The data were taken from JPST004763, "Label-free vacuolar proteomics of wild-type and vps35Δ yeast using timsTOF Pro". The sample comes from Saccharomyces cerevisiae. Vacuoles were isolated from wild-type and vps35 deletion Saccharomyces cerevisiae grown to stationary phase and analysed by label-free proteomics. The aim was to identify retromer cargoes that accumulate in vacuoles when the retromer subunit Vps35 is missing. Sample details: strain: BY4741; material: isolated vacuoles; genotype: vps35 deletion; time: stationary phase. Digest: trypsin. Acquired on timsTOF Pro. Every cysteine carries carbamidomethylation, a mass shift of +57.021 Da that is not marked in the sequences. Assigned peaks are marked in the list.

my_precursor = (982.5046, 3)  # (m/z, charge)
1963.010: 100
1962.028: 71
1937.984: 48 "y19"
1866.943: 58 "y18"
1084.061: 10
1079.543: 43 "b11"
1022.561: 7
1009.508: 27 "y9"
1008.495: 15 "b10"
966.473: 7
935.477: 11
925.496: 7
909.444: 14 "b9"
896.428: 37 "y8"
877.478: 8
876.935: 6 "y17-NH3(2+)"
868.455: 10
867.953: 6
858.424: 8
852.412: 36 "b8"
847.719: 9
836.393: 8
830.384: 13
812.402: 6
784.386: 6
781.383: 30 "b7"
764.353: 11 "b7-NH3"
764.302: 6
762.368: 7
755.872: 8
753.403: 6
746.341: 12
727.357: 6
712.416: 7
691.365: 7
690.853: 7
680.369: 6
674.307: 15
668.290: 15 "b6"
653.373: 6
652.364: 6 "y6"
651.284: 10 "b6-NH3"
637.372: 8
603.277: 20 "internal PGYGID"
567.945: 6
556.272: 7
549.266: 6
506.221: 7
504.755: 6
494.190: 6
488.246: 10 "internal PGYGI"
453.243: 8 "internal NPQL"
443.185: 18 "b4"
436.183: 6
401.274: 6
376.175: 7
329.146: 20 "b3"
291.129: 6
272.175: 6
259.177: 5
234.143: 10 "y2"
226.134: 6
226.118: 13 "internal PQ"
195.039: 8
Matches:
#1 DNVNPQLAGVAPGYGIDALAIDEFTLGSK (90%)
Mods: none
Elemental formula: C131H205N33O44
Precursor error: +3.4 ppm
Cleavages seen: 12 of 28
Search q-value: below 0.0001
Species: Saccharomyces cerevisiae
Neutral mass: 2944.492 Da
Residues the ladder does not order: D1-V3, P5-Q6, P12-A20, D22-E23, F24-G27, S28-K29